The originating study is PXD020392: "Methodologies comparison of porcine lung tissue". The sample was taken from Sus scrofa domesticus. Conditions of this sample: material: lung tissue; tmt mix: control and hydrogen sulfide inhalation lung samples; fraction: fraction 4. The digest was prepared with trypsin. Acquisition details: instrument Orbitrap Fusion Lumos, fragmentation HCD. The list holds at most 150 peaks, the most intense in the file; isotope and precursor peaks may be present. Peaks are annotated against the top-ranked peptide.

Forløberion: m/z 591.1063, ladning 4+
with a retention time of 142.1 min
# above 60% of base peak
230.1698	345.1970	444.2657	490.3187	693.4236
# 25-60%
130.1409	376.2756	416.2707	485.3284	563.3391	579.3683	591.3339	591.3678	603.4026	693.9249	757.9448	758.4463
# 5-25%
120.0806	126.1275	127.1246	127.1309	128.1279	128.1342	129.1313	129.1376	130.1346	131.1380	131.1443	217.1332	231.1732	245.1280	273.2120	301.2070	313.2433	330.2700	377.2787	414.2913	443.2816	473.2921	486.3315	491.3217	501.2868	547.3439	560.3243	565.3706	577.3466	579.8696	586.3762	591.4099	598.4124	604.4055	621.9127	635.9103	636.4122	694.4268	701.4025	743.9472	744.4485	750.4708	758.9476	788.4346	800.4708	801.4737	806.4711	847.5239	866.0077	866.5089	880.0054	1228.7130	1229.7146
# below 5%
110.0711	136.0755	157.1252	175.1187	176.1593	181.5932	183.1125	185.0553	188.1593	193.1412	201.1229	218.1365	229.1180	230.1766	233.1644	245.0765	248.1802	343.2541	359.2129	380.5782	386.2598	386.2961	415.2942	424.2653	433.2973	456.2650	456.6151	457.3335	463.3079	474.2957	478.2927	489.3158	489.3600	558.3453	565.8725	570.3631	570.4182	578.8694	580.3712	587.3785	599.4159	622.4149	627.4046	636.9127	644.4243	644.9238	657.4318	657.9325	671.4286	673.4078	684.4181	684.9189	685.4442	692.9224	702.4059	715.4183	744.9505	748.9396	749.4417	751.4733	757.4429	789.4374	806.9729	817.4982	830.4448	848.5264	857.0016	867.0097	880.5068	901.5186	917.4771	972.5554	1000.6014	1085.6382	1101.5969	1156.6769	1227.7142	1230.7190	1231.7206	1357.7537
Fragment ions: 376.2756 y1 +K[+229.1629], 490.3187 y2 +N, 603.4026 y3 +L, 750.4708 y4 +F, 847.5239 y5 +P, 424.2653 y5^2+, 301.2070 b1 +[+229.1629]-A, 414.2913 b2 +L, 485.3284 b3 +A, 598.4124 b4 +L, 685.4442 b5 +S, 800.4708 b6 +D, 579.3683 b7^2+ +K[+229.1629], 635.9103 b8^2+ +L, 693.4236 b9^2+ +D, 757.9448 b10^2+ +E, 806.4711 b11^2+ +P, 880.0054 b12^2+ +F, 473.2921 y2-NH3, 586.3762 y3-NH3, 570.3631 b7-H2O^2+, 684.4181 b9-H2O^2+, 748.9396 b10-H2O^2+, 273.2120 a1, 386.2961 a2, 457.3335 a3, 570.4182 a4, 183.1125 internal-LS-H2O, 201.1229 internal-LS, 217.1332 internal-PF-CO, 229.1180 internal-LD, 245.0765 internal-DE, 245.1280 internal-PF, 560.3243 internal-SDK[+229.1629], 673.4078 internal-LSDK[+229.1629], 701.4025 internal-DK[+229.1629]LD, 715.4183 internal-K[+229.1629]LDE, 120.0806 imm F, 230.1698 whole tag, 126.1275 reporter ion, 127.1246 reporter ion, 127.1309 reporter ion, 128.1279 reporter ion, 128.1342 reporter ion, 129.1313 reporter ion, 129.1376 reporter ion, 130.1346 reporter ion, 130.1409 reporter ion, 131.1380 reporter ion, 131.1443 reporter ion, 218.1365 internal-PF-CO 13C, 231.1732 whole tag 13C, 377.2787 y1 13C, 415.2942 b2 13C, 474.2957 y2-NH3 13C, 486.3315 b3 13C, 491.3217 y2 13C, 579.8696 b7^2+ 13C, 580.3712 b7^2+ 13C2, 587.3785 y3-NH3 13C, 599.4159 b4 13C, 604.4055 y3 13C, 636.4122 b8^2+ 13C, 636.9127 b8^2+ 13C2, 684.9189 b9-H2O^2+ 13C, 693.9249 b9^2+ 13C, 694.4268 b9^2+ 13C2, 702.4059 internal-DK[+229.1629]LD 13C, 749.4417 b10-H2O^2+ 13C, 751.4733 y4 13C, 758.4463 b10^2+ 13C, 758.9476 b10^2+ 13C2, 801.4737 b6 13C, 806.9729 b11^2+ 13C, 848.5264 y5 13C, 880.5068 b12^2+ 13C
Possible sequences:
  [+229.1629]-ALALSDK[+229.1629]LDEPFLNK[+229.1629], 0.99
Modified residues: a TMT 6/10/11-plex tag on the N-terminus, a TMT 6/10/11-plex tag on K7 and a TMT 6/10/11-plex tag on K15
Molecular formula: C100[13C]12H184N21[15N]3O30
Calculated monoisotopic mass: 2360.3924 Da
Error: +1.6 ppm
Bonds covered: 14 of 14
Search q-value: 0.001
Termini: one end was not made by the enzyme
Order not fixed by the main ion series: none